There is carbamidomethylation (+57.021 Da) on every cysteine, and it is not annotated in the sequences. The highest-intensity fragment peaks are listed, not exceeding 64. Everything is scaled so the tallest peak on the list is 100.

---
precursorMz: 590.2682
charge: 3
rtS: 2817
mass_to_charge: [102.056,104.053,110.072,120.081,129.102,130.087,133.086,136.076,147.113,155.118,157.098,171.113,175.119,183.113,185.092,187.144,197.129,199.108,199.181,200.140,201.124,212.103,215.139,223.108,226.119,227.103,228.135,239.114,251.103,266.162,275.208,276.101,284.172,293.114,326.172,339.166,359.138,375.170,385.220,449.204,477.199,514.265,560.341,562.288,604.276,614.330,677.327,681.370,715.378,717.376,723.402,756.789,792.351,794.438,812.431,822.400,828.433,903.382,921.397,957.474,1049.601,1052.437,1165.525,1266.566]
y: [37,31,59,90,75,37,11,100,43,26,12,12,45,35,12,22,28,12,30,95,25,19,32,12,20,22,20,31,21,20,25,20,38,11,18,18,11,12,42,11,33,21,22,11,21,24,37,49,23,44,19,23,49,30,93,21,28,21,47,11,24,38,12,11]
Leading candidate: NLM(+15.99)QTLMEDYETHK
Posterior probability: 0.99
Lower-ranked matches: nothing close
Chemical formula: C74H117N19O27S2
Monoisotopic mass: 1767.7808 Da
Error: +1.1 ppm
Intensity explained: 45%
Bonds covered: 12 of 13
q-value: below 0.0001
From protein: PALM2-AKAP2 fusion protein (PALM2AKAP2, Q9Y2D5)
Precursor neutral mass: 1767.783 Da
Assignments: y1 at 147.113, y2 at 284.172, y3 at 385.220, y4 at 514.265, y5 at 677.327, y5(2+) at 339.166, y6 at 792.351, y7 at 921.397, y8 at 1052.437, y9 at 1165.525, y10 at 1266.566, b2 at 228.135, b3 at 375.170, b5 at 604.276, y1-H2O at 129.102, y1-NH3 at 130.087, y2-H2O at 266.162, y7-H2O at 903.382, a2 at 200.140, imm E at 102.056, imm M at 104.053, imm H at 110.072, imm Y at 136.076
Likely interfering peptide: DIRPGAAFEPTYIYR, 3+, precursor 590.31. Ions: y1 at 175.119, y4 at 614.330, b7 at 681.370, y5 at 715.378, y6 at 812.431, b8 at 828.433, b9 at 957.474

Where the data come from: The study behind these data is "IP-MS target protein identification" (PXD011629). Experimental condition: material: SDS-PAGE gel band of immunoprecipitate; treatment: immunoprecipitation with monoclonal antibody; extract: antibody pull-down, in-gel digest. Digestion of the proteins employed trypsin. The spectra were recorded with HCD fragmentation.